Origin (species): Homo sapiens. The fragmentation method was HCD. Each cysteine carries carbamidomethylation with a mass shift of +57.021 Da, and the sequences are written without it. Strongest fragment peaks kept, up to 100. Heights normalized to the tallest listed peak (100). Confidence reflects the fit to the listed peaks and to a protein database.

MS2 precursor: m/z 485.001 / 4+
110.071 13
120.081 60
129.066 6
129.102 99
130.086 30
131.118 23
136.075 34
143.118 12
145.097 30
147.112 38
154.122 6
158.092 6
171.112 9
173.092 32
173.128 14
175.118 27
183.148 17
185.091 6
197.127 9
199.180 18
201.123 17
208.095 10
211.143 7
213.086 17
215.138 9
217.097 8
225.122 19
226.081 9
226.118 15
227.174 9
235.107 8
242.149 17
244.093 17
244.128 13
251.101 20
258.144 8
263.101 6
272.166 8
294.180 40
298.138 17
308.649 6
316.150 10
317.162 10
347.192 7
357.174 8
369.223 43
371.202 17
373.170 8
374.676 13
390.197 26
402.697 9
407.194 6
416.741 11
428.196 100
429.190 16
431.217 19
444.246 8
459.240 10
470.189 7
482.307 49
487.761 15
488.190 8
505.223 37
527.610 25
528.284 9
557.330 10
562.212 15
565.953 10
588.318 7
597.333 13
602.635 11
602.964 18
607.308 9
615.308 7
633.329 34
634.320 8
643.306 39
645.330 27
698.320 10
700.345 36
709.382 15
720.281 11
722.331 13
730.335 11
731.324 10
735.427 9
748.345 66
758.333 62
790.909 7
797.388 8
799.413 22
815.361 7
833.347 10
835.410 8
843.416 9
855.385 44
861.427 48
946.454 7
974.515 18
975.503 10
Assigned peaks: 147.112 (y1), 390.197 (y3), 505.223 (y4), 317.162 (y5^2), 748.345 (y6), 374.676 (y6^2), 861.427 (y7), 431.217 (y7^2), 974.515 (y8), 487.761 (y8^2), 645.330 (y11^2), 709.382 (y12^2), 790.909 (y13^2), 527.610 (y13^3), 129.102 (y1-H2O), 130.086 (y1-NH3), 258.144 (y2-H2O), 373.170 (y3-NH3), 615.308 (y5-H2O), 308.649 (y5-NH3^2), 730.335 (y6-H2O), 731.324 (y6-NH3), 843.416 (y7-H2O), 316.150 (b4-NH3^2), 833.347 (b6-NH3), 407.194 (int. YKD), 444.246 (int. KDSL), 136.075 (imm(Y))
First choice: (+42.01)-QWYKDSLLLDKDNEK
Reliability: 90%
Formula: C87H133N21O29; Protein: Interleukin-1 receptor type 2 (IL1R2, P27930); Protein's organism: Homo sapiens; Precursor neutral mass: 1935.975 Da